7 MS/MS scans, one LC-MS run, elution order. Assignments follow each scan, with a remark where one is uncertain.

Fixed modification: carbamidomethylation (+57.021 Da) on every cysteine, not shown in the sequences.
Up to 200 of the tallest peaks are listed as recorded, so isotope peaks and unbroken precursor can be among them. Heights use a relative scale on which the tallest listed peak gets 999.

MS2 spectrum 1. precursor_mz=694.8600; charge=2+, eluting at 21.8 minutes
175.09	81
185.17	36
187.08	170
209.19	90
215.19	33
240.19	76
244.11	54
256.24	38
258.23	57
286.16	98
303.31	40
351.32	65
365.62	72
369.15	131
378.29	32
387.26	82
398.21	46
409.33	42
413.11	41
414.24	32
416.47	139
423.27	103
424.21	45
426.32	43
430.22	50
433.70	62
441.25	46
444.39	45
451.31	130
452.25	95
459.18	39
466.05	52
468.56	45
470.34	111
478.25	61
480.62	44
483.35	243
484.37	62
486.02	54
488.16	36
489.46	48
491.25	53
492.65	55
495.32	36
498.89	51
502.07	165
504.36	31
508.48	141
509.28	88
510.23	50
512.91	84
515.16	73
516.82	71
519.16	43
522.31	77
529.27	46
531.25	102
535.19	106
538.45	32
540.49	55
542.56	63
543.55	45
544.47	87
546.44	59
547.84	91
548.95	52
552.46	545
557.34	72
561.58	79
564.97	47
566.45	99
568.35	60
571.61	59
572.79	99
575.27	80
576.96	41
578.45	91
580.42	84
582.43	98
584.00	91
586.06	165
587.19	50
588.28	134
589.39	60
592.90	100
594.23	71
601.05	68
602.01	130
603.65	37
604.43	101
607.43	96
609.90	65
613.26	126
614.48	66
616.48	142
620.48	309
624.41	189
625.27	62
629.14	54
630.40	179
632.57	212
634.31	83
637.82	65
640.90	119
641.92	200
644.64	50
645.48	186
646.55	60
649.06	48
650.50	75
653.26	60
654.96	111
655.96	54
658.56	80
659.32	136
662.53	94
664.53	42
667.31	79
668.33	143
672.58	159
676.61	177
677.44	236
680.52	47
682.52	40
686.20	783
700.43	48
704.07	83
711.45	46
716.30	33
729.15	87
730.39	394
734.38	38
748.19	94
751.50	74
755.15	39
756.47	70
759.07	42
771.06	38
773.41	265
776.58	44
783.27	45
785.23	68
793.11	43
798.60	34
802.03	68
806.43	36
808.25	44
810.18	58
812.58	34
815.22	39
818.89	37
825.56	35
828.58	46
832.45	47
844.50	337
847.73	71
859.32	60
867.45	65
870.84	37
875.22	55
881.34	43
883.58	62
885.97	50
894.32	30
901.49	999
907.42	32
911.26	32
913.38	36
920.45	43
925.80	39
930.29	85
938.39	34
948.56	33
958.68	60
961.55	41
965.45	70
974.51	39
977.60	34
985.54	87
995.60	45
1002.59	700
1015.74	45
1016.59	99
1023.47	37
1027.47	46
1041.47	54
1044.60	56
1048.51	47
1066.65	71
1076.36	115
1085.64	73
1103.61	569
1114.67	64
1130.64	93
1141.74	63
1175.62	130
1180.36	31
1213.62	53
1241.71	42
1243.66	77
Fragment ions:
175.09,y(1)
303.31,y(2)
416.47,y(3)
531.25,y(4)
645.48,y(5)
773.41,y(6)
844.50,y(7)
901.49,y(8)
451.31,y(8)^2
1002.59,y(9)
1103.61,y(10)
552.46,y(10)^2
602.01,y(11)^2
630.40,y(12)^2
187.08,b(2)
286.16,b(3)
387.26,b(4)
756.47,y(6)-17
985.54,y(9)-17
1085.64,y(10)-18
1241.71,y(12)-18
369.15,b(4)-18
470.34,b(5)-18
686.20,p-18^2
646.55,y(5) isotope
Peptide call: EGVTTGAQNDIKR (high, 99%)

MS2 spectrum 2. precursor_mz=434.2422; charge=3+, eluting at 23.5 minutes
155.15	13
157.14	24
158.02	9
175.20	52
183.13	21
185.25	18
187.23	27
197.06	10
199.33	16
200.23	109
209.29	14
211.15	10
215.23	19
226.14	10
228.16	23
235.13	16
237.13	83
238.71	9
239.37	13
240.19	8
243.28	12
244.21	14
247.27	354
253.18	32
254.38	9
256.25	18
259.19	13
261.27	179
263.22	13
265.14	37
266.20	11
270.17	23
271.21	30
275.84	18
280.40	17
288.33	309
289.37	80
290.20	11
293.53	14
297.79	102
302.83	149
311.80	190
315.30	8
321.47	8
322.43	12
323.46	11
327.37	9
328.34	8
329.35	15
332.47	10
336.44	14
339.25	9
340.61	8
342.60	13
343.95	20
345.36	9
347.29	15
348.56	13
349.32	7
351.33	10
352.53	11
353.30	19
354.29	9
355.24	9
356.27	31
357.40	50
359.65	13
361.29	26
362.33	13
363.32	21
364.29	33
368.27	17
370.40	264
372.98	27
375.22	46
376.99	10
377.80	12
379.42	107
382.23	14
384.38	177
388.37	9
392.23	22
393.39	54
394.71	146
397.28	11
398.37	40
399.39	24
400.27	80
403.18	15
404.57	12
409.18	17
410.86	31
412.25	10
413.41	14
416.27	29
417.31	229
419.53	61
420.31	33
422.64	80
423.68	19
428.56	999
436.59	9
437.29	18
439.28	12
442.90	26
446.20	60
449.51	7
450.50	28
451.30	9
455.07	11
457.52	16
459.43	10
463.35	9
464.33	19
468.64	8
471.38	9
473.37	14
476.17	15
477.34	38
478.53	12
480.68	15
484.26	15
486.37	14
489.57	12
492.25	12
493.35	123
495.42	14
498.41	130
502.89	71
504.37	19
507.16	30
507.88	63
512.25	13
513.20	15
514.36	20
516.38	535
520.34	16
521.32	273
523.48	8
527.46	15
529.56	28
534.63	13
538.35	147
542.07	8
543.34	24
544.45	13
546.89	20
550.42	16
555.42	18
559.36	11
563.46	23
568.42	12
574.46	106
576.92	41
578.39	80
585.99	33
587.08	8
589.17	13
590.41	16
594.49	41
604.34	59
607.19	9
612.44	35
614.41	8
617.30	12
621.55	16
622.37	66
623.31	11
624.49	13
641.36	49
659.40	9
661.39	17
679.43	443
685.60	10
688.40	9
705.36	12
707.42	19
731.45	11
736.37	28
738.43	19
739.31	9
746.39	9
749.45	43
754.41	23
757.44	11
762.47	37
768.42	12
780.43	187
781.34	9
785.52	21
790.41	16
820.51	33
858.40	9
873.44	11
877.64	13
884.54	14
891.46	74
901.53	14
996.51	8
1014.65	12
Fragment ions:
175.20,y(1)
288.33,y(2)
417.31,y(3)
516.38,y(4)
679.43,y(5)
780.43,y(6)
521.32,b(5)
261.27,b(5)^2
622.37,b(6)
311.80,b(6)^2
785.52,b(7)
393.39,b(7)^2
442.90,b(8)^2
157.14,y(1)-18
271.21,y(2)-17
400.27,y(3)-17
253.18,b(2)-17
302.83,b(6)-18^2
493.35,a(5)
384.38,b(4) or b(7)-18^2
498.41,y(4)-18 or b(9)-18^2
428.56,p-18^3
623.31,b(6) isotope
781.34,y(6) isotope
Peptide call: IRGGHTYVEIR (high, 99%)

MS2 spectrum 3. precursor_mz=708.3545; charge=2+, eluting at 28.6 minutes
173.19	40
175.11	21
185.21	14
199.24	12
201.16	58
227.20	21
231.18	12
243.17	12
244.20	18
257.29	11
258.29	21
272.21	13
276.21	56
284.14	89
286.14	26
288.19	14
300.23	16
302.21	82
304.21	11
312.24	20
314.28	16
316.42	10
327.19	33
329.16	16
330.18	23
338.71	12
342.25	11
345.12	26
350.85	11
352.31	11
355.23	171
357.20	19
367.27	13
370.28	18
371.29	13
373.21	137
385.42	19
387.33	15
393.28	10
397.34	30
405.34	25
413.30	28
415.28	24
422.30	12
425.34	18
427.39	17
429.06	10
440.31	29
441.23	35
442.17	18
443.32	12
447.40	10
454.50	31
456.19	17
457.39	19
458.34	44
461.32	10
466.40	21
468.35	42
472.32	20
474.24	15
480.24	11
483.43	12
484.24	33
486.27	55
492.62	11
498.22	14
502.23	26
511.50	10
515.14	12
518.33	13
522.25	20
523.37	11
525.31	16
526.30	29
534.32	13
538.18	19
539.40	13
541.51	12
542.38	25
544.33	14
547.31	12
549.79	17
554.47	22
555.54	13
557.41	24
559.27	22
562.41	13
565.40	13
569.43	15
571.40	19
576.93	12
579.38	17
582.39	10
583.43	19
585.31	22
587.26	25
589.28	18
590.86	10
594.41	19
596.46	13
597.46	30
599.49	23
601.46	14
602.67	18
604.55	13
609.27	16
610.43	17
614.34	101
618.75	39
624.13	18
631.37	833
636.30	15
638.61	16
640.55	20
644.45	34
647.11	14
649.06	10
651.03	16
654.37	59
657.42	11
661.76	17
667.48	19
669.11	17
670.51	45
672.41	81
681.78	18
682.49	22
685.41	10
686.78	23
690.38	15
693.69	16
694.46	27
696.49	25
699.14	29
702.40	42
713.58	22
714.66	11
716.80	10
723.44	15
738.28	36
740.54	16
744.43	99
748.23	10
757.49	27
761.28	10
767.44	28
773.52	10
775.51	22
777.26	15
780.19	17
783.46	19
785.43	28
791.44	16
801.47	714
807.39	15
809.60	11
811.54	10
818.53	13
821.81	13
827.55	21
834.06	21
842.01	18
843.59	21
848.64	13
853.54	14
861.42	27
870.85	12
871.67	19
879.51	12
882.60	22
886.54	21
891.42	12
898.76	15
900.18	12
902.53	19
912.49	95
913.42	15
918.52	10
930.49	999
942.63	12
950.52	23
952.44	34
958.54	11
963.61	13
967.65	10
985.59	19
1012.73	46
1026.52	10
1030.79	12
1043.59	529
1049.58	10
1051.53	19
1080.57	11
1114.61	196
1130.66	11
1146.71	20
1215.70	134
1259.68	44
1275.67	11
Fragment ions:
175.11,y(1)
276.21,y(2)
405.34,y(3)
631.37,y(5)
744.43,y(6)
801.47,y(7)
930.49,y(8)
1043.59,y(9)
1114.61,y(10)
1215.70,y(11)
201.16,b(2)
302.21,b(3)
373.21,b(4)
486.27,b(5)
672.41,b(7)
785.43,b(8)
882.60,b(9)
258.29,y(2)-18
614.34,y(5)-17
912.49,y(8)-18
284.14,b(3)-18
355.23,b(4)-18
468.35,b(5)-18
654.37,b(7)-18
767.44,b(8)-18
173.19,a(2)
458.34,a(5)
757.49,a(8)
913.42,y(8)-18 isotope
Peptide call: AETAIEGIPEETR (high, 99%)

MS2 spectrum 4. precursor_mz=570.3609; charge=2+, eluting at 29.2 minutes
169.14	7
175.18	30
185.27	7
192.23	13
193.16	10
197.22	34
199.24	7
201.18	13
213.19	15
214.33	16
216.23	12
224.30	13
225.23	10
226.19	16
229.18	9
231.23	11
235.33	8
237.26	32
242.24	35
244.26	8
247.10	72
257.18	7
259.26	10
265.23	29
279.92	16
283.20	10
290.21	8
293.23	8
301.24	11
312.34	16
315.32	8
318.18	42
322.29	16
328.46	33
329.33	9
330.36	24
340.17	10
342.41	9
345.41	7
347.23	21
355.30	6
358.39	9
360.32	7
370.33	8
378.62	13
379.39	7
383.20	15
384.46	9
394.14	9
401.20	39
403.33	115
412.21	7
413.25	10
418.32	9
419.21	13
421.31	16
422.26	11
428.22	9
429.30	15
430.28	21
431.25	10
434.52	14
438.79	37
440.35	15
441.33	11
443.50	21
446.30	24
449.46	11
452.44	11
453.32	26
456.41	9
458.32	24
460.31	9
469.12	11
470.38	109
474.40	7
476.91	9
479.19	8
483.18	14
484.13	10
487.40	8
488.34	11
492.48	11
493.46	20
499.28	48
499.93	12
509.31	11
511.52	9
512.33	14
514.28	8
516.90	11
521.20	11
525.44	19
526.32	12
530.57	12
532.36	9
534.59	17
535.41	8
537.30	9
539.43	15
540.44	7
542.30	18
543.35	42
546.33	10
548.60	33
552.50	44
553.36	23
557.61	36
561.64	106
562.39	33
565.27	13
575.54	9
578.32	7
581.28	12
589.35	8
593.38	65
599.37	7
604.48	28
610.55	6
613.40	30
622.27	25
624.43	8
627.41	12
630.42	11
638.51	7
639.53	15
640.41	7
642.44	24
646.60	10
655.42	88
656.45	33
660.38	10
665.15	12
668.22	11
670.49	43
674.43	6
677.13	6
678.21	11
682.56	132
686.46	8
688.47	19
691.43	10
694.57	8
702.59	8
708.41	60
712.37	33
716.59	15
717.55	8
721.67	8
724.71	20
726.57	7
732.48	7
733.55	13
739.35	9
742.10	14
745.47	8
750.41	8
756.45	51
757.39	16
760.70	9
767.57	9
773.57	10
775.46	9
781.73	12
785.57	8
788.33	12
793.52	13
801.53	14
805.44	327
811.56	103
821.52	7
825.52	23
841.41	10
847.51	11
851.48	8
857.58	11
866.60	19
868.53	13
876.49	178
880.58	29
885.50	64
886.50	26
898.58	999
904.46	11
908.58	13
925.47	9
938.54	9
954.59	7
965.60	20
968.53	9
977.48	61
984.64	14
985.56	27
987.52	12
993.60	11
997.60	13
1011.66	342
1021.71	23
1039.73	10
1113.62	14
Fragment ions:
175.18,y(1)
470.38,y(4)
682.56,y(6)
811.56,y(7)
898.58,y(8)
1011.66,y(9)
242.24,b(2)
458.32,b(4)
670.49,b(6)
965.60,b(9)
453.32,y(4)-17
880.58,y(8)-18
430.28,a(4)
543.35,a(5)
642.44,a(6)
561.64,p-18^2
Peptide call: KISEIVPVVR (high, 99%)

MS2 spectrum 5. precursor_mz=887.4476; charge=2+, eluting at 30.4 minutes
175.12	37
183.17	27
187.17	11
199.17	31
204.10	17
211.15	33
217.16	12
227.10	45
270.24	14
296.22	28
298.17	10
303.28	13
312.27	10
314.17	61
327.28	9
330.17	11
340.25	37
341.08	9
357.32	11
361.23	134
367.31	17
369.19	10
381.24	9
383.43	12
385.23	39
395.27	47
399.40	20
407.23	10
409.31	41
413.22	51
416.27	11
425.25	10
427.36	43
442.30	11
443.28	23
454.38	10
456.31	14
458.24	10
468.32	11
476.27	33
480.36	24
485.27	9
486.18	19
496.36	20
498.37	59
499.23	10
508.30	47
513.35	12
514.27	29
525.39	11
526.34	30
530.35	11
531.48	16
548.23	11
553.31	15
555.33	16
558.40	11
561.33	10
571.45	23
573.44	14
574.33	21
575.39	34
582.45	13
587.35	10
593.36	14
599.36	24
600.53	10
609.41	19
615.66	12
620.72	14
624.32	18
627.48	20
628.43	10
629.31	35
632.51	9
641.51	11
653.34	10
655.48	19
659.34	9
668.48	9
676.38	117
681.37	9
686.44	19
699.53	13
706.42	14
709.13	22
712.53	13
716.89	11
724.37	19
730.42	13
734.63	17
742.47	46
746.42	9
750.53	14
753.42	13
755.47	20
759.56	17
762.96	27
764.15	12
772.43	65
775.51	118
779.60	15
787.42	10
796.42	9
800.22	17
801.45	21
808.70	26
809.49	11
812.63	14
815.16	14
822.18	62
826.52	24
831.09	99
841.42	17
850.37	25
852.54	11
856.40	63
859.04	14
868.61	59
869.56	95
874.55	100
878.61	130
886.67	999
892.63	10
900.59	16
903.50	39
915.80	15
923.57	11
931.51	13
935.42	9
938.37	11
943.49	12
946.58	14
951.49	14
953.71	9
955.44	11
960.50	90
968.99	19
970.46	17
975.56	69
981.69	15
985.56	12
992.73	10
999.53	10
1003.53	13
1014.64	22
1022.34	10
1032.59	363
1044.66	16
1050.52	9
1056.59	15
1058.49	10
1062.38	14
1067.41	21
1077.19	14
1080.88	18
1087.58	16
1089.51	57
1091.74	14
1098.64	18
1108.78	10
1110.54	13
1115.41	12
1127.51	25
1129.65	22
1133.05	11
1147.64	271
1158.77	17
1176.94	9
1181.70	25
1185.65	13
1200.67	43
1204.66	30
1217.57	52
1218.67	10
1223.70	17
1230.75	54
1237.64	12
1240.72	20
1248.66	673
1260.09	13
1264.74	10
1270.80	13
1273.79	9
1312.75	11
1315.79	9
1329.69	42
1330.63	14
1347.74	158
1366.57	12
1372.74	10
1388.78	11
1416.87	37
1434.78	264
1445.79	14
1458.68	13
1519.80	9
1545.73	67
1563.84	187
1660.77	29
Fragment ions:
175.12,y(1)
361.23,y(3)
476.27,y(4)
575.39,y(5)
676.38,y(6)
775.51,y(7)
874.55,y(8)
975.56,y(9)
1032.59,y(10)
1147.64,y(11)
1248.66,y(12)
1347.74,y(13)
1434.78,y(14)
1563.84,y(15)
1660.77,y(16)
831.09,y(16)^2
211.15,b(2)
340.25,b(3)
427.36,b(4)
526.34,b(5)
627.48,b(6)
742.47,b(7)
900.59,b(9)
1098.64,b(11)
1014.64,y(10)-18
1129.65,y(11)-18
1329.69,y(13)-18
1545.73,y(15)-18
822.18,y(16)-18^2
409.31,b(4)-18
508.30,b(5)-18
609.41,b(6)-18
724.37,b(7)-18
1181.70,b(12)-18
183.17,a(2)
498.37,a(5)
599.36,a(6)
878.61,p-18^2
628.43,b(6) isotope
1330.63,y(13)-18 isotope
Peptide call: LPESVTDGTVVTVDGER (high, 99%)

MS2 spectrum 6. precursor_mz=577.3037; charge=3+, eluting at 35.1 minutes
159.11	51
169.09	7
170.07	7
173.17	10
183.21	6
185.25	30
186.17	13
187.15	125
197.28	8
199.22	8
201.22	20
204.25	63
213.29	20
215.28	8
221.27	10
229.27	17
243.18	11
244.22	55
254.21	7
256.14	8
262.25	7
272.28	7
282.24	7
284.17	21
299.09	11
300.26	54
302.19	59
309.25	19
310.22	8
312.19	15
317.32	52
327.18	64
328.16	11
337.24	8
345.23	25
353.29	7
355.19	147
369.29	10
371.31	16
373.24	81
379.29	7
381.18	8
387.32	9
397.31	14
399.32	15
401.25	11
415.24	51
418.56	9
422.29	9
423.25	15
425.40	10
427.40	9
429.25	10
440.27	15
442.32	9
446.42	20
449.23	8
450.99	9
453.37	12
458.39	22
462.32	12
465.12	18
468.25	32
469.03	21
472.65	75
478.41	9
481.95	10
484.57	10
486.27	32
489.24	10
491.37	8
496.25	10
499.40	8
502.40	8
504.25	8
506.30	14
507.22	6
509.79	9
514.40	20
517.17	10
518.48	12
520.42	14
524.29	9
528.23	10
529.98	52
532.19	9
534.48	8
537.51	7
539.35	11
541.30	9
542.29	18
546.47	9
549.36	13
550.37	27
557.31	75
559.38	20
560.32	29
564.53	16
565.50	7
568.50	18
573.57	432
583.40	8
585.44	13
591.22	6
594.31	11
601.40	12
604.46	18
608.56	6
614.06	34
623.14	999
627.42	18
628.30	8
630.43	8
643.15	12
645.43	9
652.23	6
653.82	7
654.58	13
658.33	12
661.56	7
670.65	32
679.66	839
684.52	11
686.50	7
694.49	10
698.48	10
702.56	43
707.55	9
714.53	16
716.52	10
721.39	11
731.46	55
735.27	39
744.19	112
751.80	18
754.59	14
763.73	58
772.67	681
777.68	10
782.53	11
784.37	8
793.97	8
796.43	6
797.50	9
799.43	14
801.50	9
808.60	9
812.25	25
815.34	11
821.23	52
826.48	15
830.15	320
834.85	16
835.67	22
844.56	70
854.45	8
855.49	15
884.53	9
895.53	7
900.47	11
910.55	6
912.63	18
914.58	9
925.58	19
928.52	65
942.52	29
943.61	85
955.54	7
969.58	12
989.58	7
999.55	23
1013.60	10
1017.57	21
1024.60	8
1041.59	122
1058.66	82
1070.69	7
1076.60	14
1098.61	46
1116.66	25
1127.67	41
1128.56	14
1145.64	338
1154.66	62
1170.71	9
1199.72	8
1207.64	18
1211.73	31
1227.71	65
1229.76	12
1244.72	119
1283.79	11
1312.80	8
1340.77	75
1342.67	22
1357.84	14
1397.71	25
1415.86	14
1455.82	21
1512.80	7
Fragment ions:
204.25,y(2)
317.32,y(3)
731.46,y(6)
844.56,y(7)
943.61,y(8)
1058.66,y(9)
529.98,y(9)^2
1145.64,y(10)
573.57,y(10)^2
1244.72,y(11)
623.14,y(11)^2
679.66,y(12)^2
744.19,y(13)^2
772.67,y(14)^2
830.15,y(15)^2
187.15,b(2)
244.22,b(3)
373.24,b(4)
486.27,b(5)
999.55,b(10)
300.26,y(3)-17
1041.59,y(9)-17
1227.71,y(11)-17
614.06,y(11)-18^2
1340.77,y(12)-17
355.19,b(4)-18
468.25,b(5)-18
345.23,a(4)
Peptide call: ADGEIVSDVLREEIGK (high, 99%)

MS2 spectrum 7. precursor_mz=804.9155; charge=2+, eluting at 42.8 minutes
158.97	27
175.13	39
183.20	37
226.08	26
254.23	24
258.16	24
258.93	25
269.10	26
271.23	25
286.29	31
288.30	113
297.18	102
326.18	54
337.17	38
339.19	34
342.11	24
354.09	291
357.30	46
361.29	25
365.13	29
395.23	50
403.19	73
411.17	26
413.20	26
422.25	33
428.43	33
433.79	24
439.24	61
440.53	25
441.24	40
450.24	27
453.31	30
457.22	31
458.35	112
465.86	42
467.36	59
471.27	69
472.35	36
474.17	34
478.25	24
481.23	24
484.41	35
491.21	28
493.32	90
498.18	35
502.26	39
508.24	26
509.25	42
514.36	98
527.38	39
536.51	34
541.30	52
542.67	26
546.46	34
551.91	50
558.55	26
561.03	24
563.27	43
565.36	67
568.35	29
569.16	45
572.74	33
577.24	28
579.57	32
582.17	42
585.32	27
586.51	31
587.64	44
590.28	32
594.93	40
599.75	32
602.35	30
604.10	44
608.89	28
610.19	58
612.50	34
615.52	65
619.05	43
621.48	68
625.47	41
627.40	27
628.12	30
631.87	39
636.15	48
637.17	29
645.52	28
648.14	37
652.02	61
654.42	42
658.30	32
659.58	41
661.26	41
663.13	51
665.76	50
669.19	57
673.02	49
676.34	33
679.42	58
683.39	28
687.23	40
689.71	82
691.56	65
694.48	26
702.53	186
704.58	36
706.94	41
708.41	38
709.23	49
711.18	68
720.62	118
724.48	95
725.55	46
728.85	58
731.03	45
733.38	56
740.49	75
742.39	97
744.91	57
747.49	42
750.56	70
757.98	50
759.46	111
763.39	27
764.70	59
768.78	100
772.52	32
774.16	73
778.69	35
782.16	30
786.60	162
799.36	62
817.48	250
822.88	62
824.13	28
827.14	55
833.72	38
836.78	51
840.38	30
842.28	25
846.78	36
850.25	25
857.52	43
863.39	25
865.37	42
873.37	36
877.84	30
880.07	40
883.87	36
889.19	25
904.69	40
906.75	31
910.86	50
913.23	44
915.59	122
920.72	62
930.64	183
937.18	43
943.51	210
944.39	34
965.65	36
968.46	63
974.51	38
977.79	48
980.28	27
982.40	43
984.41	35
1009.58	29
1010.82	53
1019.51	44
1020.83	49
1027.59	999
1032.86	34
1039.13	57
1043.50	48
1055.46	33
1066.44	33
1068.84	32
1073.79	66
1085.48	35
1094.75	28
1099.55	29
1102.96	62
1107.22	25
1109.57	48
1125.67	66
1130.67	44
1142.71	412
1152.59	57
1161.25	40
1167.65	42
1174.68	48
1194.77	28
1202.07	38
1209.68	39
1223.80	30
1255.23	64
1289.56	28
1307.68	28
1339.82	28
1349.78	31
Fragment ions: -
Peptide call: unassigned

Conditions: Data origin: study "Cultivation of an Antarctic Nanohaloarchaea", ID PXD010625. Experimental condition: run type: fraction series; organism: Candidatus Nanohaloarchaeum antarcticus with Halorubrum lacusprofundi (enrichment co-culture); material: cells (whole cell protein extract); extract: SDS-PAGE gel slice, in-gel trypsin digest; fraction: gel slice 95-175 kDa. The peptides result from digestion with trypsin. The instrument used was Orbitrap Fusion Lumos. Fragments were measured at unit resolution, so match them within 0.5 m/z.